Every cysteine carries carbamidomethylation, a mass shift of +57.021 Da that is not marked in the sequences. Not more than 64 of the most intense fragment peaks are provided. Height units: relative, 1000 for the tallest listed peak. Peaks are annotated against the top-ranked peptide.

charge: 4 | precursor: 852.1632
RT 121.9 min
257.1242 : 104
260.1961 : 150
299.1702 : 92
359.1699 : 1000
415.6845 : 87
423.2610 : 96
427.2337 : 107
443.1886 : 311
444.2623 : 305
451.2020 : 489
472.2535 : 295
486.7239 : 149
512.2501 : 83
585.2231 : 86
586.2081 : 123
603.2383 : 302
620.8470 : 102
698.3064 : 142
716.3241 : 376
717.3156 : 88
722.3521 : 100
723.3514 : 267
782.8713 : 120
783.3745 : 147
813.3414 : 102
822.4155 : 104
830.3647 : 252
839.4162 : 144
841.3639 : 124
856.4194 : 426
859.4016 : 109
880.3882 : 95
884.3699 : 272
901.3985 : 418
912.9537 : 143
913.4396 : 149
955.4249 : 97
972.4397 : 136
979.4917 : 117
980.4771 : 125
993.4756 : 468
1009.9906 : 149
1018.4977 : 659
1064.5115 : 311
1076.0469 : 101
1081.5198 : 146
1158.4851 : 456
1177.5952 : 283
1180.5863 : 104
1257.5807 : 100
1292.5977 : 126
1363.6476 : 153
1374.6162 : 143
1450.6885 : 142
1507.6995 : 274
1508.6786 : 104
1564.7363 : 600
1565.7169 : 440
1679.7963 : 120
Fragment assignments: 260.20 [y(2) +IK], 423.26 [y(3) +Y], 856.42 [y(7)], 993.48 [y(8) +H], 1064.51 [y(9) +A], 1177.60 [y(10) +L], 1363.65 [y(12) +AD], 1450.69 [y(13) +S], 1507.70 [y(14) +G], 1564.74 [y(15) +G], 782.87 [y(15)^2+], 839.42 [y(16)^2+ +L], 912.95 [y(17)^2+ +F], 1018.50 [y(19)^2+ +PN], 603.24 [b(6)], 716.32 [b(7) +I], 830.36 [b(8) +N], 901.40 [b(9) +A], 972.44 [b(10) +A], 1158.49 [b(12) +AD], 1257.58 [b(13) +V], 1009.99 [y(19)-NH3^2+], 585.22 [b(6)-H2O], 586.21 [b(6)-NH3], 698.31 [b(7)-H2O], 813.34 [b(8)-NH3], 884.37 [b(9)-NH3], 955.42 [b(10)-NH3], 257.12 [internal NAA], 299.17 [internal AIN], 359.17 [internal PNF], 472.25 [internal LPNF], 783.37 [y(15)^2+ iso1]
Ranked matches: {"NSSQDAINAAADVLPNFLGGSADLAHSNMTYIK": "99%"}
Mods: none; Elemental formula: C146H229N41O51S; Theoretical neutral mass: 3404.6307 Da; Error: -2.1 ppm; Protein match: Transketolase (tkt, Q8DW01); Species: Streptococcus mutans; Neutral mass: 3404.624 Da; Stretches of unproven order: N1-A6, A11-D12, P15-N16, A22-D23, S27-T30, I32-K33

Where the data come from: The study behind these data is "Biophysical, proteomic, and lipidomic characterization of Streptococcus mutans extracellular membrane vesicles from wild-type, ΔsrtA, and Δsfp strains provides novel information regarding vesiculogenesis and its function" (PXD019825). The sample was taken from Streptococcus mutans serotype C. Sample conditions: material: cytoplasmic membrane; medium: Terleckyj defined medium; genotype: sfp deletion. Enzymatic digestion was performed using trypsin. Acquisition instrument: Q Exactive HF.